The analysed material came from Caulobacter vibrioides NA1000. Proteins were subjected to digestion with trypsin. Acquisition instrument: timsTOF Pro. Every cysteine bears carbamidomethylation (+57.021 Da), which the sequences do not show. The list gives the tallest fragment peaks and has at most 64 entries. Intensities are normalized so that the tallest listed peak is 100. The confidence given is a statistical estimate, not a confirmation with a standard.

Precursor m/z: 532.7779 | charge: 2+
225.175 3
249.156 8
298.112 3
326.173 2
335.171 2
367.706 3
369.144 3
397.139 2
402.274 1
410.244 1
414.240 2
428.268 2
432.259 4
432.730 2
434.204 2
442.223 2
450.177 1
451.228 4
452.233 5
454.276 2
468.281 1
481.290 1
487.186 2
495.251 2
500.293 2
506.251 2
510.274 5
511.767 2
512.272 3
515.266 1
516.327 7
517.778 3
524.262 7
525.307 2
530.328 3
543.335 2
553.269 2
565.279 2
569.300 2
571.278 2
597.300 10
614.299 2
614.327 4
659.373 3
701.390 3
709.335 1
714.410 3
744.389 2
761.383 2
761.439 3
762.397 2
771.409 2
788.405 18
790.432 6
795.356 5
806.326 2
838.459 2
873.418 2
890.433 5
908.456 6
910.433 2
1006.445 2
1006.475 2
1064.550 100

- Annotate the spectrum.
  b4-18 (410.244) | b4 (428.268) | y3-17 (434.204) | y3 (451.228) | b5-18 (481.290) | prec-17^2+ (524.262) | b6-17 (597.300) | b6 (614.327) | b7 (761.383) | y7 (795.356) | b8-17 (873.418) | b8 (890.433) | y8 (908.456) | prec (1064.550)

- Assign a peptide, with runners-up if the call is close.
  RLSAADFER - almost certain, 99%

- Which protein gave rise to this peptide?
  Polar flagellum positioning protein pflI (pflI, A0A0H3CB90), residues 126 to 134.